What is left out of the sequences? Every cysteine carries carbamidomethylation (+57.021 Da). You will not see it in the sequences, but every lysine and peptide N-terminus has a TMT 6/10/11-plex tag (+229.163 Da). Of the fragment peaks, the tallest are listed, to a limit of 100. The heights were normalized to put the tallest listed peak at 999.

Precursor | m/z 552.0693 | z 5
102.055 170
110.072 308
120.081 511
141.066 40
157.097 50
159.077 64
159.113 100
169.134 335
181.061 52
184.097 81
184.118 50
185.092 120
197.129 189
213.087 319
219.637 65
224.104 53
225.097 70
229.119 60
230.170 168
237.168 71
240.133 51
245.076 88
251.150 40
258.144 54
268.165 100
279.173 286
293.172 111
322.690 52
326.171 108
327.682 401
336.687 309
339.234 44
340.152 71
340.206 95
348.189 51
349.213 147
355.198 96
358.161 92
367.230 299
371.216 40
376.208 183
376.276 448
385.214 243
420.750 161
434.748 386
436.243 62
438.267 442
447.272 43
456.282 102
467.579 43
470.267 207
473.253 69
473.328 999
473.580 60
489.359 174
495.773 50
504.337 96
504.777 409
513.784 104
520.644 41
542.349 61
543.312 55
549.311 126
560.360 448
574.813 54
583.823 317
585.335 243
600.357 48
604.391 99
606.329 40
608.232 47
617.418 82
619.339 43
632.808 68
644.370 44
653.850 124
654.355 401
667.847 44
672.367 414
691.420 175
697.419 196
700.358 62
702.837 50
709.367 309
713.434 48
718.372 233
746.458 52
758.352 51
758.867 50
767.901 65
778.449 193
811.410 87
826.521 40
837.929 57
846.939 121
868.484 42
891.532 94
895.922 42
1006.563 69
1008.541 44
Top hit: HAFSPVASVES[+79.9663]AS[+79.9663]GETLHSPK, probability 0.45 or HAFSPVAS[+79.9663]VESAS[+79.9663]GETLHSPK, probability 0.45
The fragments leave the site open.
From protein: Alpha-2-HS-glycoprotein (Ahsg, P29699)
Organism: Mus musculus
Measured neutral mass: 2755.310 Da
Peak assignments, assuming the first: 473.328 y2, 120.081 imm F, 560.360 y3, 376.276 y1, 438.267 b2, 672.367 b4, 504.777 b8-H2O^2, 654.355 b4-H2O, 327.682 b4-H2O^2, 434.748 b6^2, 169.134 int. PV-CO, 583.823 y9-H3PO4^2, 336.687 b4^2, 110.072 imm H, 367.230 b1, 385.214 b5^2, 585.335 b3, 470.267 b7^2, 697.419 y4, 197.129 int. PV, 376.208 b5-H2O^2, 102.055 imm E, 230.170 whole tag, 349.213 y4^2, 549.311 y8^2, 185.092 int. SP, 293.172 b3^2, 513.784 b8^2, 456.282 y6^2, 268.165 int. PVA, 355.198 int. SPVA, 340.206 y4-H2O^2, 237.168 y2^2, 225.097 int. HS, 632.808 y9^2, 219.637 b2^2, 159.077 int. AS, 542.349 y3-H2O, 229.119 int. VE, 258.144 int. VAS, 240.133 int. VAS-H2O, 184.118 b1^2, 157.097 int. SP-CO, 702.837 y11-H3PO4^2, 644.370 a4, 1008.541 b8-H2O, 339.234 a1, 447.272 y6-H2O^2, 619.339 y10-H3PO4^2, 868.484 b6, 895.922 y15-H3PO4^2, 251.150 int. LH, 141.066 int. AS-H2O

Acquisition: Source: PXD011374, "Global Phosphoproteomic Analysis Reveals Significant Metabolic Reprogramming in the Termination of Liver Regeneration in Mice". Organism: Mus musculus. Liver lysed in 8 M urea, reduced, alkylated and trypsin-digested. Peptides TMT-labelled and pooled, fractionated by high-pH reverse-phase HPLC into 12 fractions, IMAC phosphopeptide enrichment, then LC-MS/MS on a Q Exactive Plus. Protein cleavage by trypsin. Instrument: Q Exactive Plus; fragmentation: HCD.